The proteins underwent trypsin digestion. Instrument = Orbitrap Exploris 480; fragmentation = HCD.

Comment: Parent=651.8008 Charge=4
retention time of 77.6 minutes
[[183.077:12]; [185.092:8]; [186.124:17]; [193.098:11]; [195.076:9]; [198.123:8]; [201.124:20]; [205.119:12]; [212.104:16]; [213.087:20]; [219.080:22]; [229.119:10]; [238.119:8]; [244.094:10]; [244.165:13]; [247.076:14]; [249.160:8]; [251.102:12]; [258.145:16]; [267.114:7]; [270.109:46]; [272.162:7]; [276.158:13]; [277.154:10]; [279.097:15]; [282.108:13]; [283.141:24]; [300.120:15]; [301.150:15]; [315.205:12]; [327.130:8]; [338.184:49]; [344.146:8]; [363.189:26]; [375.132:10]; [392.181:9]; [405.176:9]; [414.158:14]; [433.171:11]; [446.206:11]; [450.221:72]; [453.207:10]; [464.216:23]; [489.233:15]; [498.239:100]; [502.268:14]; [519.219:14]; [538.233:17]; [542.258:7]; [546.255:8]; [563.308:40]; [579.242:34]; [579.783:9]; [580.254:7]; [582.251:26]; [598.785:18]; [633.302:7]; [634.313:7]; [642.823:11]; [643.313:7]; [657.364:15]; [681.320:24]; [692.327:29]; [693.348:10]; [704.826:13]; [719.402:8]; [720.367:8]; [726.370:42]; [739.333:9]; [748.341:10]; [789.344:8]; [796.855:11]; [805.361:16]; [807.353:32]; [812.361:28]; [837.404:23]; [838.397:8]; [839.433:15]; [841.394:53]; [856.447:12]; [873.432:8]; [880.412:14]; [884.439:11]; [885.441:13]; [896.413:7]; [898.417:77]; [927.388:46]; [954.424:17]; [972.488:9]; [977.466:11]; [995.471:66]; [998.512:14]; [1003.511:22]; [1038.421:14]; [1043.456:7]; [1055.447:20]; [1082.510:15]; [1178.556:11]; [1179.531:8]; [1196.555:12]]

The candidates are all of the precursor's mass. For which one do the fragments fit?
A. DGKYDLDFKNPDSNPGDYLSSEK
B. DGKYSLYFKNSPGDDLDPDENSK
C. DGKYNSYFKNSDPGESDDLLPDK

A
In terms of matched b and y ions, the counts are 21 for A, 2 for B and 2 for C.

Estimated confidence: secure
Fragment matches: [(185.092, "int PD-CO"), (186.124, "int GK"), (201.124, "int LS"), (212.104, "int NP"), (213.087, "int PD"), (229.119, "int DL"), (249.160, "int YL-CO"), (251.102, "int YD-CO"), (258.145, "y2-H2O"), (270.109, "int PGD"), (276.158, "y2"), (277.154, "int YL"), (279.097, "int YD"), (282.108, "int PDS-H2O"), (283.141, "b3-H2O"), (300.120, "int PDS"), (301.150, "b3"), (327.130, "int NPD"), (344.146, "int DLD"), (363.189, "y3"), (392.181, "int YDL"), (433.171, "int PGDY"), (446.206, "b4-H2O"), (450.221, "y4"), (464.216, "b4"), (489.233, "y9-H2O²⁺"), (498.239, "y9²⁺"), (546.255, "y10-H2O²⁺"), (563.308, "y5"), (579.242, "b5"), (598.785, "b10²⁺"), (692.327, "b6"), (704.826, "b12²⁺"), (726.370, "y6"), (739.333, "b13-H2O²⁺"), (748.341, "b13²⁺"), (789.344, "b7-H2O"), (796.855, "b14-NH3²⁺"), (805.361, "b14²⁺"), (807.353, "b7"), (841.394, "y7"), (880.412, "y8-H2O"), (898.417, "y8"), (954.424, "b8"), (977.466, "y9-H2O"), (995.471, "y9"), (1082.510, "b9"), (1178.556, "b10-H2O"), (1179.531, "b10-NH3"), (1196.555, "b10")]